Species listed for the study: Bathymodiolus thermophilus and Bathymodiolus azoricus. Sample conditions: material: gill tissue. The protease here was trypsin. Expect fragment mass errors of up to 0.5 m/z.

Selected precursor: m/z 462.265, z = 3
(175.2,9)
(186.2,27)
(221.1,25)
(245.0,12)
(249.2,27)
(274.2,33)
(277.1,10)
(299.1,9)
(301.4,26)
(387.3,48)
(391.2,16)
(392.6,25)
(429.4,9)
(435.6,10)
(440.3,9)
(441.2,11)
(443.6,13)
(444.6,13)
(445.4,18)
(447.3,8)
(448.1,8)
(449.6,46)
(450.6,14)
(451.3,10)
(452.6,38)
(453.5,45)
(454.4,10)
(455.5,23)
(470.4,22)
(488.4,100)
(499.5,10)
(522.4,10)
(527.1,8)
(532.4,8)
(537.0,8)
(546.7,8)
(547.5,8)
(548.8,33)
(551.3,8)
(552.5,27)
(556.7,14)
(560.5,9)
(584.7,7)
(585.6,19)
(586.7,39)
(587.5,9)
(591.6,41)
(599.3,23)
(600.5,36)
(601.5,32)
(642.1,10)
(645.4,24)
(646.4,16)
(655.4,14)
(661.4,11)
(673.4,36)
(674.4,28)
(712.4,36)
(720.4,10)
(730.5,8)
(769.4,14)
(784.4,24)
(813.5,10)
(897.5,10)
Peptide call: GKPGTDVEITIVR
Estimated confidence: firm
Modifications: none; Chemical formula: C60H105N17O20; Monoisotopic mass: 1383.7722 Da; Share of listed intensity explained: 37%; Cleavages seen: 8 of 12; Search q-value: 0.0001; Measured neutral mass: 1383.773 Da; Stretches of unproven order: G1-K2, P3-T5, D6-V7
Peak labels:
m/z 175.2: y1
m/z 186.2: b2
m/z 274.2: y2
m/z 301.4: y5²⁺
m/z 387.3: y3
m/z 440.3: b9-H2O²⁺
m/z 441.2: b5
m/z 449.6: b9²⁺
m/z 470.4: y4-H2O
m/z 488.4: y4
m/z 556.7: b11²⁺
m/z 600.5: y11²⁺
m/z 601.5: y5
m/z 655.4: b7
m/z 730.5: y6
m/z 784.4: b8
m/z 897.5: b9